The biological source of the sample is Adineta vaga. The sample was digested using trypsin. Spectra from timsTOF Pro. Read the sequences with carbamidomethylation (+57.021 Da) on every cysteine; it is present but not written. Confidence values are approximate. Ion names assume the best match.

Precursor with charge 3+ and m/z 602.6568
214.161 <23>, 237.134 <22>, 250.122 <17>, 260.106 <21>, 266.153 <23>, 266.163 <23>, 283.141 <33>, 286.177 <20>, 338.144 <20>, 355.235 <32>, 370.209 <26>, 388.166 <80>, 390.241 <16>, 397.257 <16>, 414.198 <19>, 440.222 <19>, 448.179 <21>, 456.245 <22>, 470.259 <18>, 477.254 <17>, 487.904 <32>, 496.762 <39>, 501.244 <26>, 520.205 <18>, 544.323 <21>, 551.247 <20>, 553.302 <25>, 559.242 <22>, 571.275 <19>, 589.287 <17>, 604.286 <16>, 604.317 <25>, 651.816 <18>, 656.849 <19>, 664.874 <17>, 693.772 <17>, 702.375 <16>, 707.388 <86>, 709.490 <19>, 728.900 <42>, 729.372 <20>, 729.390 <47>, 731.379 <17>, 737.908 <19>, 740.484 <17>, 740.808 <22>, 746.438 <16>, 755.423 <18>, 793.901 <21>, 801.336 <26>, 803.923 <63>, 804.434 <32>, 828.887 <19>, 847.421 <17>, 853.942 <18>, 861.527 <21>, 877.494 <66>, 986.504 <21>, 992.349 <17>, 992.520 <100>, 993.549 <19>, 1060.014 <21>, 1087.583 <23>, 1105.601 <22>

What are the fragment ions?
y3 (397.257), y4 (544.323), y5 (707.388), y7 (877.494), y8 (992.520), y8^2+ (496.762), y9 (1105.601), y9^2+ (553.302), y12^2+ (737.908), b9 (986.504), y2-18 (266.163), y9-18 (1087.583), y11-18^2+ (664.874), y12-18^2+ (728.900), y12-17^2+ (729.390), internal-QLL (355.235), internal-QQL (370.209), internal-MQQ (388.166), internal-QLLD (470.259)

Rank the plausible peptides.
SIMQQLLDGLYFIHK
Probability: 99%
Also possible: none

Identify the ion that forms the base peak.
That peak, m/z 992.520, is y8: the last 8 residues (DGLYFIHK), charge 1+.

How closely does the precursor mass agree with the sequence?
Calculated m/z 602.6588 implies an error of -3.3 ppm.

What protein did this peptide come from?
Protein kinase domain-containing protein (XAT740_LOCUS34805, A0A815LQT1, Adineta ricciae), residues 131 to 145; the same sequence is also encoded elsewhere (other genes: 5).